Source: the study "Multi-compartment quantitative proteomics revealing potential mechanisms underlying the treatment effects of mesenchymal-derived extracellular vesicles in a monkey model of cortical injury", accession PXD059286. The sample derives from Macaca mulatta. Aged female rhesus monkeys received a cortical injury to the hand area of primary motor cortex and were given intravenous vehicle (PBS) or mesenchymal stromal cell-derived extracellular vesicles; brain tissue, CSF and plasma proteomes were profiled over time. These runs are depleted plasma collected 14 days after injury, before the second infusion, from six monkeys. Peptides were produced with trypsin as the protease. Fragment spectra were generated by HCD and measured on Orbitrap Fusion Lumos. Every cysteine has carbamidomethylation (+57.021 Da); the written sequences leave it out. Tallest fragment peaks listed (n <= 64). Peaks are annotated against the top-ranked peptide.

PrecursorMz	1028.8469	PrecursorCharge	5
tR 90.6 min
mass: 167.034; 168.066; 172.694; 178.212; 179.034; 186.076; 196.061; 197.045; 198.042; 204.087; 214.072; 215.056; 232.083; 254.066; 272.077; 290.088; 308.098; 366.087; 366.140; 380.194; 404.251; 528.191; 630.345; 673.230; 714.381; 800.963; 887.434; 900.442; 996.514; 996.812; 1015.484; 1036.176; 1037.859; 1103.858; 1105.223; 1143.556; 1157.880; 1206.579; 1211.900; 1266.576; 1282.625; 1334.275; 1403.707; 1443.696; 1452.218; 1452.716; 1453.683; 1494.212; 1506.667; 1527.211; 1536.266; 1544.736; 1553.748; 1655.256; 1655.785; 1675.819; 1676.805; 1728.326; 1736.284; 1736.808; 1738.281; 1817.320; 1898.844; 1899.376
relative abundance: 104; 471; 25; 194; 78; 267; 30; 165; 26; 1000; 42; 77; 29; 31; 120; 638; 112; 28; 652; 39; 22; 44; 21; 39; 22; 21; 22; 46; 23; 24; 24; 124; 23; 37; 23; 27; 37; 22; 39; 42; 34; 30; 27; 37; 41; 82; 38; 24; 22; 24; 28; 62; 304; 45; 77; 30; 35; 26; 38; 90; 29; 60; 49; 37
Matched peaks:
404.251: y4
714.381: y6 +FY
900.442: y8 +GE
1143.556: y10 +DK
1403.707: y12 +FL
1675.819: y15 +SNA
380.194: b3 +ELH
630.345: b5 +HL
887.434: b7 +QE
1015.484: b8 +Q
168.066: oxonium HexNAc-2H2O
186.076: oxonium HexNAc-H2O
204.087: oxonium HexNAc
290.088: oxonium NeuGc-H2O
308.098: oxonium NeuGc
366.140: oxonium HexHexNAc
528.191: oxonium Hex2HexNAc
1036.176: Y1(3+)
1103.858: Y2(3+)
1157.880: Y3(3+)
1211.900: Y4(3+)
1452.218: Y0(2+)
1553.748: Y1(2+)
1817.320: Y4(2+)
1452.716: Y0(2+) 13C
Peptide: ELHHLQEQN[Glycan:HexNAc4Hex5NeuGc2]VSNAFLDKGEFYIGSK [very likely, 90%]
Formula: C214H331N41O104; Calculated mass: 5139.1872 Da; Backbone bonds with an ion: 10 of 24; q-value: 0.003; Measured neutral mass: 5139.198 Da; Order not fixed by the main ion series: E1-H3, H4-L5, Q6-E7, N9-V10, S11-A13, F14-L15, D16-K17, G18-E19, F20-Y21, I22-K25